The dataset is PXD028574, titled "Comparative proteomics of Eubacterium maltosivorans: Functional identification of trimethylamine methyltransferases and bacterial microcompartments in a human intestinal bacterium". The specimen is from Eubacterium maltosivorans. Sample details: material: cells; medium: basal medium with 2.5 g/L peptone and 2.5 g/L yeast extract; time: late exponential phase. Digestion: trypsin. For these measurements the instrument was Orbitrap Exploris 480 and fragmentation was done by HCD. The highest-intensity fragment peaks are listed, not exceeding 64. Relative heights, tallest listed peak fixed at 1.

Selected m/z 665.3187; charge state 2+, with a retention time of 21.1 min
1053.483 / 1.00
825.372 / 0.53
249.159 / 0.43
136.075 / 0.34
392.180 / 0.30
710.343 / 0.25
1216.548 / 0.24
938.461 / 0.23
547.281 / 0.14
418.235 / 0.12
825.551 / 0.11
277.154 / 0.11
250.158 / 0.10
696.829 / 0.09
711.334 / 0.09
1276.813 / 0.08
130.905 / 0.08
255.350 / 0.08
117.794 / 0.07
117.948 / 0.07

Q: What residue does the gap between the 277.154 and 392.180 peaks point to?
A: The gap amounts to 115.026; the matching residue is aspartate (D) at residue mass 115.027.

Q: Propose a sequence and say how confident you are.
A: IYDIDYETAAR (prob. 0.99)

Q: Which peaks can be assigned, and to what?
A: {"y9": 1053.483, "y7": 825.372, "a2": 249.159, "Imm-Y": 136.075, "b3": 392.180, "y6": 710.343, "y10": 1216.548, "y8": 938.461, "y5": 547.281, "y4": 418.235, "b2": 277.154}

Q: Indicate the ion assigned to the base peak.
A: The peak at m/z 1053.483 comes from y9, that is, the last 9 residues (DIDYETAAR), charge 1+.

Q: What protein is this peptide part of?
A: Adenylosuccinate lyase (CPZ25_008165, A0A4P9C7A2), residues 61 to 71.

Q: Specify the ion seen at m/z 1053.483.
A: Peak at m/z 1053.483, assigned y9: the last 9 residues (DIDYETAAR), charge 1+.